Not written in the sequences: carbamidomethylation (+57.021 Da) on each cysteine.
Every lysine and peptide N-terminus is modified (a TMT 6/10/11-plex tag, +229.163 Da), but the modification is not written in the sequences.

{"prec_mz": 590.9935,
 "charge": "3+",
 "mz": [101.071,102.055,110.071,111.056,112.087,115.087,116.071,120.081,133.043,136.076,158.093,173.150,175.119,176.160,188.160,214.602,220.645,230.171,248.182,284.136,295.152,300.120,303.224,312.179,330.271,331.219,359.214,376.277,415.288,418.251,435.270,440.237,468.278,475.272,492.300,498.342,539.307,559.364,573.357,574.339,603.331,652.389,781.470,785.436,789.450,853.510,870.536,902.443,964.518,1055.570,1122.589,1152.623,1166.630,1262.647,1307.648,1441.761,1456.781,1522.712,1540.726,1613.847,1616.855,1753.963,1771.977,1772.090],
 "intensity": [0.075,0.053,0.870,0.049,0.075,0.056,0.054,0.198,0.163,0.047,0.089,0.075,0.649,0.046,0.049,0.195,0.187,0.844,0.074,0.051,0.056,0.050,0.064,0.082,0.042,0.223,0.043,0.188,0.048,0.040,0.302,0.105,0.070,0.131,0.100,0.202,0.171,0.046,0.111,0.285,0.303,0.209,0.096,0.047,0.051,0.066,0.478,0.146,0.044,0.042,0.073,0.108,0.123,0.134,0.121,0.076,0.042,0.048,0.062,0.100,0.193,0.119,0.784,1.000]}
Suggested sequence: TSGQPSDAGSRPLLR (confidence 99%)
Theoretical neutral mass: 1769.9587 Da
Mass error: -0.0 ppm
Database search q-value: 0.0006
Protein's organism: Homo sapiens
Fragment ions: 175.12 -> y1; 498.34 -> y4; 435.27 -> y8++; 331.22 -> b1; 418.25 -> b2; 475.27 -> b3; 603.33 -> b4; 902.44 -> b7; 158.09 -> y1-NH3; 781.47 -> y7-NH3; 303.22 -> a1; 300.12 -> internal PSD; 101.07 -> imm Q; 112.09 -> imm R-NH3; 230.17 -> cleaved tag

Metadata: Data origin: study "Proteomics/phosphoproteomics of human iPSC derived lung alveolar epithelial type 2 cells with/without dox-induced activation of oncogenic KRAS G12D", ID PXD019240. The sample derives from Homo sapiens. Sample details: strain: iPSC line with NKX2-1 GFP and SFTPC tdTomato reporters; material: iPSC-derived alveolar epithelial type 2 cells; genotype: doxycycline-inducible KRAS G12D in AAVS1; extract: whole proteome; tmt mix: doxycycline vs vehicle. Proteins were proteolysed with trypsin. For these measurements the instrument was Q Exactive HF-X. Fragments with a clear isotope pattern were recalculated as singly charged ions.